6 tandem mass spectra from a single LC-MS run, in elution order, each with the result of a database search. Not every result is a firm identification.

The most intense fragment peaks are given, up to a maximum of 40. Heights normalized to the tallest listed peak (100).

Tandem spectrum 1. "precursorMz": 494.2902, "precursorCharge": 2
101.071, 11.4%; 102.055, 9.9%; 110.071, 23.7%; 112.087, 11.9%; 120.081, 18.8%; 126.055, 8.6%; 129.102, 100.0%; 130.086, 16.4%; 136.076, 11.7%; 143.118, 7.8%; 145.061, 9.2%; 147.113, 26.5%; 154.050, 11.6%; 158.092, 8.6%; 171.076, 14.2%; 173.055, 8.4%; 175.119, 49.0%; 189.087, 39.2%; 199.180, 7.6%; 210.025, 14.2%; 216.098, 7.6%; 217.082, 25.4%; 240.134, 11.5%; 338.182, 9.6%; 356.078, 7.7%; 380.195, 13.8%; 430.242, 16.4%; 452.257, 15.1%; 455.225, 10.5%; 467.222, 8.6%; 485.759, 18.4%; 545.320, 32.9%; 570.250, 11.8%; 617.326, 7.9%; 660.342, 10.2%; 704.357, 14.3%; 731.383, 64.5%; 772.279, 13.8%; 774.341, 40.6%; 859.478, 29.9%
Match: KKADWALR
Confidence: near certain
Matched peaks:
  112.087 Imm-R-NH3
  158.092 y1-NH3
  175.119 y1
  430.242 y7++
  545.320 y4
  660.342 y5
  731.383 y6
  859.478 y7

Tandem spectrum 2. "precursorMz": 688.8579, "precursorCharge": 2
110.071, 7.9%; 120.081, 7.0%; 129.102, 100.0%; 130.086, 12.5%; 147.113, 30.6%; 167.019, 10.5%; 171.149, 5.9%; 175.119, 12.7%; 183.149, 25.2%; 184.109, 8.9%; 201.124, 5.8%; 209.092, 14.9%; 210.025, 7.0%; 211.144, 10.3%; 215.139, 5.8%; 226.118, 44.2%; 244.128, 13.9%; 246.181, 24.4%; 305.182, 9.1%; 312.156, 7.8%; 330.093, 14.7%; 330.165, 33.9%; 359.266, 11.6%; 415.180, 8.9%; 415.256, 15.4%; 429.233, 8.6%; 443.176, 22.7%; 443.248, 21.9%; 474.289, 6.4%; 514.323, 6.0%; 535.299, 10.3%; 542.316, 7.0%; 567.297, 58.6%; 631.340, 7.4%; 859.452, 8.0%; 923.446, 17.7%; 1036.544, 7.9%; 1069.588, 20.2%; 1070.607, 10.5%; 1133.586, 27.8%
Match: DKPIEM[Oxidation]QLTSAK
Confidence: near certain
Matched peaks:
  129.102 y1-H2O
  130.086 y1-NH3
  147.113 y1
  201.124 y2-NH3
  226.118 b2-H2O
  244.128 b2
  305.182 y3
  535.299 y10-CH4SO++
  567.297 y10++
  631.340 y11++
  859.452 y8-CH4SO
  923.446 y8
  1036.544 y9
  1069.588 y10-CH4SO
  1133.586 y10

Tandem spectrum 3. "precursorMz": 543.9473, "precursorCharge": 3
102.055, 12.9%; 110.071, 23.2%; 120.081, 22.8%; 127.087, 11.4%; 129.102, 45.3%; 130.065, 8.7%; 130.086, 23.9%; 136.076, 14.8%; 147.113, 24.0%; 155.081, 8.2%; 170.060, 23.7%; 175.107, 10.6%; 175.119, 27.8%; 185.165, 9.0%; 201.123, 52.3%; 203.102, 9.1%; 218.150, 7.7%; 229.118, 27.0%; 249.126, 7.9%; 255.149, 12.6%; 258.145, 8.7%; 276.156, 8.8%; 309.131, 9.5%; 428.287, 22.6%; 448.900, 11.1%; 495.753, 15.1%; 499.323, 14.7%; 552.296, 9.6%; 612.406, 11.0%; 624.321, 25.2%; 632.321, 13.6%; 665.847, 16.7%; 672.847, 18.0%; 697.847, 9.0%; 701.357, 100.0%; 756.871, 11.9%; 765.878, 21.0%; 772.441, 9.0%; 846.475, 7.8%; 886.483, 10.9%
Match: VEGPGSLGLEESGSRR
Confidence: very likely
Matched peaks:
  102.055 Imm-E
  127.087 internal-GP-CO
  155.081 internal-GP
  175.119 y1
  201.123 a2
  229.118 b2
  258.145 a3
  448.900 y13+++
  495.753 y9++
  552.296 y10++
  624.321 y12++
  672.847 y13++
  701.357 y14++
  756.871 y15-H2O++
  765.878 y15++

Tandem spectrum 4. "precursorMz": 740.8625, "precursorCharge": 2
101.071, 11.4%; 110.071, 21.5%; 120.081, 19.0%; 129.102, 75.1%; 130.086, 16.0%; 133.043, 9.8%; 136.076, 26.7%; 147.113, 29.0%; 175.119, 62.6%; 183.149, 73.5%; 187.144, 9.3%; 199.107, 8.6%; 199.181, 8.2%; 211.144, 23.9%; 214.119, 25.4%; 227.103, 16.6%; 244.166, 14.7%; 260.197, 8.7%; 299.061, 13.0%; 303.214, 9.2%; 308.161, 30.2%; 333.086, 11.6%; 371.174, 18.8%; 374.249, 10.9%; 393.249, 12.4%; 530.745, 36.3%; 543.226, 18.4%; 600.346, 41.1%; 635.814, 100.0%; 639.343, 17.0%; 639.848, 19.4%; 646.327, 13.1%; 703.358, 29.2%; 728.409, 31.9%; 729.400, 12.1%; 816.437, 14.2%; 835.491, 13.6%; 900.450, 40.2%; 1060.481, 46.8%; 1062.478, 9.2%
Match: [Gln->pyro-Glu]-QVPIC[Carbamidomethyl]GDQPEAKR
Confidence: near certain
Matched peaks:
  101.071 Imm-Q
  133.043 Imm-C(cam)
  175.119 y1
  183.149 internal-PI-CO
  199.107 internal-PE-CO
  211.144 internal-PI
  227.103 internal-PE
  303.214 y2
  308.161 b3
  333.086 internal-C[Carbamidomethyl]GD
  371.174 internal-PIC[Carbamidomethyl]
  374.249 y3
  530.745 y9++
  543.226 internal-PIC[Carbamidomethyl]GD
  600.346 y5
  635.814 y11++
  728.409 y6
  900.450 y8
  1060.481 y9

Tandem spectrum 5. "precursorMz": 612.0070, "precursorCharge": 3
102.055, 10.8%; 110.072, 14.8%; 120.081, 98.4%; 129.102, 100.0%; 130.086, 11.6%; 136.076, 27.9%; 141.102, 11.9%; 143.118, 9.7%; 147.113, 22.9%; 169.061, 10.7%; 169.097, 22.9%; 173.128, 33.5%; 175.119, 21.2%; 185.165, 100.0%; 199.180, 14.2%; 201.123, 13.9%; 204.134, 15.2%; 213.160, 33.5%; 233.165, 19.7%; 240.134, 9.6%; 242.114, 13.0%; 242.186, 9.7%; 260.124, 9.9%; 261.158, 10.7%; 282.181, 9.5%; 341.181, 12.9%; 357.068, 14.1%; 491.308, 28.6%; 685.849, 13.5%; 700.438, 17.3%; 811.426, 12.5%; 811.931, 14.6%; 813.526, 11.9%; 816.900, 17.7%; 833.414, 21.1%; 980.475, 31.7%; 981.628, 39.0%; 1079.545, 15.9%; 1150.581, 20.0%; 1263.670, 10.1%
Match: LVTGTVLAVFGSVRDDGK
Confidence: very likely
Matched peaks:
  120.081 Imm-F
  129.102 y1-H2O
  130.086 y1-NH3
  147.113 y1
  173.128 internal-VT-CO
  185.165 a2
  201.123 internal-VT
  204.134 y2
  213.160 b2
  242.114 internal-TGT-H2O
  260.124 internal-TGT
  811.426 y16++
  811.931 y16++ 13C
  833.414 y8
  980.475 y9
  1079.545 y10
  1150.581 y11
  1263.670 y12

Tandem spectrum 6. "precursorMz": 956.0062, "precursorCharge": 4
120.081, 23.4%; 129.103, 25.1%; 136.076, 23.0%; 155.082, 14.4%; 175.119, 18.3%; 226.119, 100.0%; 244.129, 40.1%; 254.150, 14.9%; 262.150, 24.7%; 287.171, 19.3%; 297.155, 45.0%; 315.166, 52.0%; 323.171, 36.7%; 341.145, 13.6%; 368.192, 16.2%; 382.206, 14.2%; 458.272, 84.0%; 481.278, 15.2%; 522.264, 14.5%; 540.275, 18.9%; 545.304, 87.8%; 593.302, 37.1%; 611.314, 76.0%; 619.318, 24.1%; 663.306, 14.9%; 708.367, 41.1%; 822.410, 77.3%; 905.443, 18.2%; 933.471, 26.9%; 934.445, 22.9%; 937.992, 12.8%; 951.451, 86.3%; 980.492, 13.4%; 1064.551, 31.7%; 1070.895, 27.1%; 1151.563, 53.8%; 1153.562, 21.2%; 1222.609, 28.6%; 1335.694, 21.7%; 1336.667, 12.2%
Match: ATAAPAGAPPQPQDLEFTKLPNGLVIASLENYSPVSR selected as M+1
Confidence: likely
Other possibilities: ATAAPAGAPPQPQDLEFTKLPN[Deamidated]GLVIASLENYSPVSR - long shot
Matched peaks (first sequence):
  120.081 Imm-F
  136.076 Imm-Y
  155.082 b2-H2O
  175.119 y1
  226.119 b3-H2O
  244.129 b3
  262.150 y2
  287.171 a4
  297.155 b4-H2O
  315.166 b4
  323.171 internal-PPQ
  341.145 internal-PQD
  382.206 internal-LPNG
  458.272 y4
  481.278 internal-PNGLV
  522.264 b7-H2O
  540.275 b7
  545.304 y5
  593.302 b8-H2O
  611.314 b8
  663.306 internal-PPQPQD
  708.367 b9
  822.410 y7
  933.471 b11
  937.992 y36++++
  951.451 y8
  1151.563 y10
  1222.609 y11
  1335.694 y12

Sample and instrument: Organism(s): Homo sapiens. The sample: strain: primary erythroid progenitor (CFU-E) cells; material: whole cell lysate; clinical group: healthy donor; treatment: unstimulated, growth factor deprived; method: label-free LC-MS/MS, Q Exactive. Proteolysis: trypsin. Fragmentation technique: HCD.